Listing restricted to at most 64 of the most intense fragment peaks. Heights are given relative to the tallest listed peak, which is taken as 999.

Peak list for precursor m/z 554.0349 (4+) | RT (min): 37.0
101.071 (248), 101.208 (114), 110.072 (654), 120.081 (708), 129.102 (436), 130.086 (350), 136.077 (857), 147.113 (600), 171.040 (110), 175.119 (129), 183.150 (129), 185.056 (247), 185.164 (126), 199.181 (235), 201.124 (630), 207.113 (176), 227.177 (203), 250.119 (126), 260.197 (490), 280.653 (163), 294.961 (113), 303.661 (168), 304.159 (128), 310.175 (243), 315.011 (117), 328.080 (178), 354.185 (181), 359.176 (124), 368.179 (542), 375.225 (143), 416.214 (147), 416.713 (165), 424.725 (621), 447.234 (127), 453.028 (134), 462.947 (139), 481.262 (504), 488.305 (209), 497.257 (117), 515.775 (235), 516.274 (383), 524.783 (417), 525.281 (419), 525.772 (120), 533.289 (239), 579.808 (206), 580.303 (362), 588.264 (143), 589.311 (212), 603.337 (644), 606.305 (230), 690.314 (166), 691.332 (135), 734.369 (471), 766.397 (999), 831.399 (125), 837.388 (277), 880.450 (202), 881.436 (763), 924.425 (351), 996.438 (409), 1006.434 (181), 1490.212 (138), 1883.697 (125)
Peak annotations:
147.113 → y1
310.175 → y2
447.234 → y3
690.314 → y5
837.388 → y6
924.425 → y7
606.305 → b5
303.661 → b5^2
368.179 → b6^2
424.725 → b7^2
481.262 → b8^2
524.783 → b9^2
129.102 → y1-H2O
130.086 → y1-NH3
359.176 → b6-H2O^2
831.399 → b7-NH3
416.214 → b7-NH3^2
515.775 → b9-H2O^2
516.274 → b9-NH3^2
579.808 → b10-H2O^2
580.303 → b10-NH3^2
101.071 → a1
199.181 → LL-CO internal
201.124 → LS internal
227.177 → LL internal
110.072 → imm H
120.081 → imm F
136.077 → imm Y
525.281 → b9^2+i
Top hit: QRPSHELLSQLSFDQHYK
Estimated confidence: high, 99%
Other candidates: none close
Modified residues: none | Molecular formula: C98H149N29O30 | Theoretical neutral mass: 2212.1025 Da | Precursor mass error: +3.6 ppm | Matched intensity: 56% | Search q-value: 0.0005 | Species: Saccharomyces cerevisiae

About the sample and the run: Material from Saccharomyces cerevisiae was analysed. Sample details: material: mitochondria; genotype: wild type; method: Orbitrap Exploris 480, DDA positive mode. The proteins were cleaved with trypsin. The experiment used HCD for fragmentation.